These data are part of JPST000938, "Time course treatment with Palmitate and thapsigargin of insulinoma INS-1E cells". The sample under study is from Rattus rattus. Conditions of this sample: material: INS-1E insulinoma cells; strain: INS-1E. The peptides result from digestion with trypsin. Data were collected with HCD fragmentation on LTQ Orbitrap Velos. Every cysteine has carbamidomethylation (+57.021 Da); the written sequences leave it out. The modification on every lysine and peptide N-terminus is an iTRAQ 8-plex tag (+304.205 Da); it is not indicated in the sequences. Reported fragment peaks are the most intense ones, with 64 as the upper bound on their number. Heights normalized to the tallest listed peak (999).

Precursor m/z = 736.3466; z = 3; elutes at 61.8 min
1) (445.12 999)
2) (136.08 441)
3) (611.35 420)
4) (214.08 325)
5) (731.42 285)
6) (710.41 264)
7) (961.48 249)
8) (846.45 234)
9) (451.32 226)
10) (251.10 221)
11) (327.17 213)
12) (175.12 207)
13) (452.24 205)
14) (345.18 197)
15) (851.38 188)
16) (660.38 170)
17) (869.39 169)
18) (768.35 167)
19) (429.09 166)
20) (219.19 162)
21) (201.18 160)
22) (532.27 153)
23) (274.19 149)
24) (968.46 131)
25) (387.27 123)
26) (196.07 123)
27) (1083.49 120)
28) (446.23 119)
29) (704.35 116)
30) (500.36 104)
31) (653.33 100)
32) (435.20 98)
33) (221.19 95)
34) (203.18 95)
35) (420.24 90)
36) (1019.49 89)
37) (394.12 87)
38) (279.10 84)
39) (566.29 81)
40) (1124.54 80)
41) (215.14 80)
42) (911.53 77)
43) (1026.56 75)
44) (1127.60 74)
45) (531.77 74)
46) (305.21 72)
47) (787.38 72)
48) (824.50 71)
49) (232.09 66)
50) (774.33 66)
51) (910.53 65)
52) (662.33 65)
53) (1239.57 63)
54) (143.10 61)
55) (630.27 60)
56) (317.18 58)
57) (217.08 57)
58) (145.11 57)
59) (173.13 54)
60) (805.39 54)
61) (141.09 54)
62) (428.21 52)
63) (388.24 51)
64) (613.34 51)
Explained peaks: 175.12: y1; 274.19: y2; 387.27: y3; 500.36: y4; 660.38: y5; 731.42: y6; 846.45: y7; 961.48: y8; 1124.54: y9; 1239.57: y10; 452.24: b1; 566.29: b2; 653.33: b3; 768.35: b4; 869.39: b5; 968.46: b6; 1083.49: b7; 704.35: b4-64; 805.39: b5-64; 851.38: b5-18; 1019.49: b7-64; 394.12: internal-DYD; 136.08: imm. Y; 305.21: tag ion
Peptide call: M[Oxidation]NSDTVDYDDACLIVR (firm, 99%)
Elemental formula: C84[13C]7H147N24[15N]O34S2
Error: -0.4 ppm
Share of listed intensity explained: 40%
Bond coverage: 15 of 15
Protein: Nipped-B protein (Nipbl, A0A0G2K0J4)
Position in protein: 1737-1752
Precursor neutral mass: 2206.018 Da